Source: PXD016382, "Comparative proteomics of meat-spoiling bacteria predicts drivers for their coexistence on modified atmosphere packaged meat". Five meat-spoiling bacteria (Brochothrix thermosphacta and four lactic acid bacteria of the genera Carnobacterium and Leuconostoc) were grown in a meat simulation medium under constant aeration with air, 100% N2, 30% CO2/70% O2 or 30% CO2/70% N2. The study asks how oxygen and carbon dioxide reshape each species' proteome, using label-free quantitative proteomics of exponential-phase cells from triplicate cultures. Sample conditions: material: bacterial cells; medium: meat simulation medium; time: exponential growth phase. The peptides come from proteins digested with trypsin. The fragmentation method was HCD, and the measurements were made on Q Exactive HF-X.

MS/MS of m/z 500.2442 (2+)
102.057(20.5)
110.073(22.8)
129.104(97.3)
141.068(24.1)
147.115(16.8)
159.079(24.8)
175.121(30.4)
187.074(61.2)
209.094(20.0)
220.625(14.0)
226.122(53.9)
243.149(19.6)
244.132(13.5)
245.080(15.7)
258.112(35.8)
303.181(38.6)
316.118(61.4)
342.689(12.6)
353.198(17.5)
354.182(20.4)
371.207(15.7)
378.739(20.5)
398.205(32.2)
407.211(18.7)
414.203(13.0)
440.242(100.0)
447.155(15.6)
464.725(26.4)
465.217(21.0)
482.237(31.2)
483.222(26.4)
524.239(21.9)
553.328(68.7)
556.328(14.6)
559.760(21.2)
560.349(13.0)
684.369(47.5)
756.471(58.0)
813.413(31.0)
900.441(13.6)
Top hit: ADEMIHQR (prob. 99%)
PTMs: none | Calculated monoisotopic mass: 998.4604 Da | Precursor error: +13.5 ppm | Intensity explained: 50% | Cleavages seen: 7 of 7 | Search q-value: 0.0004 | Precursor neutral mass: 998.474 Da | Termini: one end was not made by the enzyme
Fragment ions: 175.121: y1 | 303.181: y2 | 440.242: y3 | 553.328: y4 | 684.369: y5 | 342.689: y5²⁺ | 813.413: y6 | 407.211: y6²⁺ | 464.725: y7²⁺ | 187.074: b2 | 316.118: b3 | 398.205: y6-H2O²⁺ | 159.079: a2 | 245.080: internal DE | 102.057: immonium E | 110.073: immonium H